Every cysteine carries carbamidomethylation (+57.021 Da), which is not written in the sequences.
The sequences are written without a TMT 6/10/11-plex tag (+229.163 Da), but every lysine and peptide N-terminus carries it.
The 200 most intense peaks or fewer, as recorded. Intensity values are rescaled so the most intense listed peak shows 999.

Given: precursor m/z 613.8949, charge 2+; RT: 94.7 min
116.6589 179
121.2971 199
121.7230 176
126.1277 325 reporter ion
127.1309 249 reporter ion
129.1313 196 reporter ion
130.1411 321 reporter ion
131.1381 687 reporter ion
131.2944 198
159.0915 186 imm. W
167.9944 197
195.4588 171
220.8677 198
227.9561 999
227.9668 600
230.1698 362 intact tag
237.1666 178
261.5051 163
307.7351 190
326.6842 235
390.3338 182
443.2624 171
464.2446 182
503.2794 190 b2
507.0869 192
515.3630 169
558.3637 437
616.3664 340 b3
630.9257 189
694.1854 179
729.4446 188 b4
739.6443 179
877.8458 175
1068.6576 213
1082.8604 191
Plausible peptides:
1. SWLLPLLR: fairly confident, 90%
Mods: only the fixed ones; Molecular formula: C57[13C]4H100N13[15N]O12; Calculated mass: 1225.7750 Da; Intensity explained: 33%; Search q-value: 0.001; Neutral mass: 1225.775 Da

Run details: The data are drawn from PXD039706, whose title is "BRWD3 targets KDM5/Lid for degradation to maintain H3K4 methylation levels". The sample was prepared from Drosophila melanogaster. The sample: material: embryos; time: 18-24 h after egg laying; extract: anti-HA immunoprecipitation; mixed conditions: BRWD3-HA IP and Oregon-R control IP, 3 replicates each. The digest was prepared with trypsin. Measured on Orbitrap Fusion (HCD).